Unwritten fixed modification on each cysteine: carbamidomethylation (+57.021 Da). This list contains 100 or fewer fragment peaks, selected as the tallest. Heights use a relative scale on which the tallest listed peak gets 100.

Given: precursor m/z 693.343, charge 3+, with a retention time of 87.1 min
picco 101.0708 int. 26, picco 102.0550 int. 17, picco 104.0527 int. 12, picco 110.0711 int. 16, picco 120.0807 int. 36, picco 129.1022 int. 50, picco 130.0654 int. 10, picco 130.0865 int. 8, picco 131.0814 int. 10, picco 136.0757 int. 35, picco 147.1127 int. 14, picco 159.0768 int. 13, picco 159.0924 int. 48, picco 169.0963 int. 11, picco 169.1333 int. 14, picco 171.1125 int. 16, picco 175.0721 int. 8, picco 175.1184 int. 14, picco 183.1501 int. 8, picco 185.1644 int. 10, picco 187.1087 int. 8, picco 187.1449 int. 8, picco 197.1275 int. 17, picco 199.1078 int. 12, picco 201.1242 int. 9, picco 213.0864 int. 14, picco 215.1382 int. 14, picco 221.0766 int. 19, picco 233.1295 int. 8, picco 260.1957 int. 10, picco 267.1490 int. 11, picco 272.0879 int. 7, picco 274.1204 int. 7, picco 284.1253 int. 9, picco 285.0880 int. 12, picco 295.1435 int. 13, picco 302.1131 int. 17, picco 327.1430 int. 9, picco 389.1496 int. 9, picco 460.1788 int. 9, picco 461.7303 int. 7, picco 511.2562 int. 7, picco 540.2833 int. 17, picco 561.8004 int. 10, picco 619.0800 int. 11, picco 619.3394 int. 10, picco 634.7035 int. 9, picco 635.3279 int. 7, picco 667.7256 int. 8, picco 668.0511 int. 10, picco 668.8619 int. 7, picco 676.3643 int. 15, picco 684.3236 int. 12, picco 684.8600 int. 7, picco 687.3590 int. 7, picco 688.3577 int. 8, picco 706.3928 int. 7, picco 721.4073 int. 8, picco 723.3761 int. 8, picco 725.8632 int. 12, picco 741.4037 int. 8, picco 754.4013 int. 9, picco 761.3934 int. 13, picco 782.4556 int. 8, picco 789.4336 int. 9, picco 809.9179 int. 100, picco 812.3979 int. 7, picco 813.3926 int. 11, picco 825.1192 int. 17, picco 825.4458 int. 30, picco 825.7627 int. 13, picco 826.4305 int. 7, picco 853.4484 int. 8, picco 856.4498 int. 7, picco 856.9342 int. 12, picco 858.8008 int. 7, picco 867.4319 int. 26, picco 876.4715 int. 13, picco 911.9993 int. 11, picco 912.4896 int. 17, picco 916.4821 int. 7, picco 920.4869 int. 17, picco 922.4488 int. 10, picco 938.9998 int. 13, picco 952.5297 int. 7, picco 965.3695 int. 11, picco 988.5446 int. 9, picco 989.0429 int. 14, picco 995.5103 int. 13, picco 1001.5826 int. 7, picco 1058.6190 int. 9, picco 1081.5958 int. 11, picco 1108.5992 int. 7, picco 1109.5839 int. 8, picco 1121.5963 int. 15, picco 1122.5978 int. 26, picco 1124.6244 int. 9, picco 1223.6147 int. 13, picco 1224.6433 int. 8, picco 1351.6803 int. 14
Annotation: 147.1127 is y1; 995.5103 is y8; 1108.5992 is y9; 1223.6147 is y10; 1351.6803 is y11; 725.8632 is y12++; 761.3934 is y13++; 809.9179 is y14++; 867.4319 is y15++; 159.0768 is b2; 460.1788 is b4; 129.1022 is y1-H2O; 130.0865 is y1-NH3; 327.1430 is b3-H2O; 131.0814 is a2; 284.1253 is internal DPA; 101.0708 is imm. Q; 102.0550 is imm. E; 120.0807 is imm. F; 159.0924 is imm. W
Rank 1: ASWDPAVQDIEDLKEFSK (prob. 99%)
Modifications: none
Bond coverage: 10 of 17
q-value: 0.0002
Observed mass: 2077.007 Da
Residues the ladder does not order: A1-S2, E11-S17

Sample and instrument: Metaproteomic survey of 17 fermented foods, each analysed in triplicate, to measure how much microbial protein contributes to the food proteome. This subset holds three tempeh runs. Conditions of this sample: material: tempeh; extract: SDS lysate, S-Trap tryptic peptides. For digestion, trypsin was used. Instrument and fragmentation method: Orbitrap Exploris 480, HCD.